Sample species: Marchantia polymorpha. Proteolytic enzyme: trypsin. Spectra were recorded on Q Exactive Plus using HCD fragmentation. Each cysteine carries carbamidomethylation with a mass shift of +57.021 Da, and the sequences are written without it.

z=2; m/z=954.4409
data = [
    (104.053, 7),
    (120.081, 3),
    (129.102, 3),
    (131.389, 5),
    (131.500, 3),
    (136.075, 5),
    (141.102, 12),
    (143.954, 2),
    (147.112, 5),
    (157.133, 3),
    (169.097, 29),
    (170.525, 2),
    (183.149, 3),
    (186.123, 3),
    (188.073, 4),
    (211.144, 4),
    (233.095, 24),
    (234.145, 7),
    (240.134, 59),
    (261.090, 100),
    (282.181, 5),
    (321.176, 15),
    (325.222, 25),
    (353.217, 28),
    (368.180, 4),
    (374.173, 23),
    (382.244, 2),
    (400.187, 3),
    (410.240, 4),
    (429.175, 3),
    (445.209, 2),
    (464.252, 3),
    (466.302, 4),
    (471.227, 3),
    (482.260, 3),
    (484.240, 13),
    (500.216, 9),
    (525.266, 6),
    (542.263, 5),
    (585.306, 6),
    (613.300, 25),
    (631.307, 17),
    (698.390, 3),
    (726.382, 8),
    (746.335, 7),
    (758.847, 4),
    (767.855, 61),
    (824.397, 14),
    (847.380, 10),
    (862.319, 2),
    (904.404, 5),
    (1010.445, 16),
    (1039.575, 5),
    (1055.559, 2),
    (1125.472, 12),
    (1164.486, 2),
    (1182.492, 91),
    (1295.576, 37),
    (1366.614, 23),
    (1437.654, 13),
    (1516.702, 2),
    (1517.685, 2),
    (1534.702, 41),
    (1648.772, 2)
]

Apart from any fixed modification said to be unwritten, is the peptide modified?
No modification to report.

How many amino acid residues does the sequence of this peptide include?
Residue count: 17.

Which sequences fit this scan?
MELPAAIGDYTDFYSSK
Estimated confidence: confident, 99%

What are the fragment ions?
104.053 M immonium, 120.081 F immonium, 129.102 y1-H2O, 136.075 Y immonium, 141.102 int PA-CO, 147.112 y1, 169.097 int PA, 183.149 int LP-CO, 211.144 int LP, 233.095 a2, 234.145 y2, 240.134 int PAA, 261.090 b2, 282.181 int LPA, 321.176 y3, 353.217 int LPAA, 374.173 b3, 410.240 int PAAIG, 471.227 b4, 484.240 y4, 525.266 int PAAIGD, 542.263 b5, 585.306 a6, 613.300 b6, 631.307 y5, 698.390 a7, 726.382 b7, 746.335 y6, 758.847 y14-H2O++, 767.855 y14++, 824.397 y15++, 847.380 y7, 1010.445 y8, 1125.472 y9, 1164.486 y10-H2O, 1182.492 y10, 1295.576 y11, 1366.614 y12, 1437.654 y13, 1516.702 y14-H2O, 1517.685 y14-NH3, 1534.702 y14

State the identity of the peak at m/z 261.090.
You are looking at b2 at m/z 261.090, which corresponds to the first 2 residues (ME), charge 1+.